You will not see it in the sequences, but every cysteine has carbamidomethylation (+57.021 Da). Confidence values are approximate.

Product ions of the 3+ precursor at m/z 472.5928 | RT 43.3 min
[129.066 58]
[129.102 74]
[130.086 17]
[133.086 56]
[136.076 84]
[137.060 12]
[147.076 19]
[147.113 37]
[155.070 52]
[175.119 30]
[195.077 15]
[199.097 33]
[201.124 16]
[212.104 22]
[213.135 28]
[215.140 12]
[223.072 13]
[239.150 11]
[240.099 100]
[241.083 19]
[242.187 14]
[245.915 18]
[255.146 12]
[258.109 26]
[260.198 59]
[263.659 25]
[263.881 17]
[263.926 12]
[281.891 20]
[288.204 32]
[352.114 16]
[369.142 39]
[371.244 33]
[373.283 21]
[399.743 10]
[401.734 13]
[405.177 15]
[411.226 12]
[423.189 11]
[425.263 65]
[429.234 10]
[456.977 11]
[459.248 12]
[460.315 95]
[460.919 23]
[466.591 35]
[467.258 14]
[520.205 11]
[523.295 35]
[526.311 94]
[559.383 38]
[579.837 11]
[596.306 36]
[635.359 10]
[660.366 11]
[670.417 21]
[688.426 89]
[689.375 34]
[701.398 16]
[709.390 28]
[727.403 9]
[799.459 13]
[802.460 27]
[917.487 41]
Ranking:
1. EQIKDLYTHIR (confidence 0.99)
Modifications: none
Theoretical neutral mass: 1414.7569 Da
Error: -0.2 ppm
Explained intensity: 43%
Backbone bonds with an ion: 9 of 10
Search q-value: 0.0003
Protein match: Nucleoporin NUP313 (PBANKA_1310200, A0A509ARI8)
Position in protein: 2695-2705
Neutral mass: 1414.757 Da
Order taken from the database: E1-Q2
Identified fragments: y1+ 175.119, y2+ 288.204, y3+ 425.263, y3++ 213.135, y4+ 526.311, y4++ 263.659, y5+ 689.375, y6+ 802.460, y6++ 401.734, y7+ 917.487, y7++ 459.248, y8++ 523.295, y9++ 579.837, b2+ 258.109, b6+ 727.403, y4-NH3++ 255.146, y10-NH3++ 635.359, b2-H2O+ 240.099, b2-NH3+ 241.083, b5-H2O+ 596.306, b6-H2O+ 709.390, precursor-H2O+++ 466.591, int(IK) 242.187, immonium Y 136.076

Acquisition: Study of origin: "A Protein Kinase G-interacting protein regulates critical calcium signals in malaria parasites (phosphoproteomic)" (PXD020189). The sample originates from Plasmodium berghei ANKA. Protease for the digest: trypsin. Note that the instrument was Orbitrap Fusion Lumos.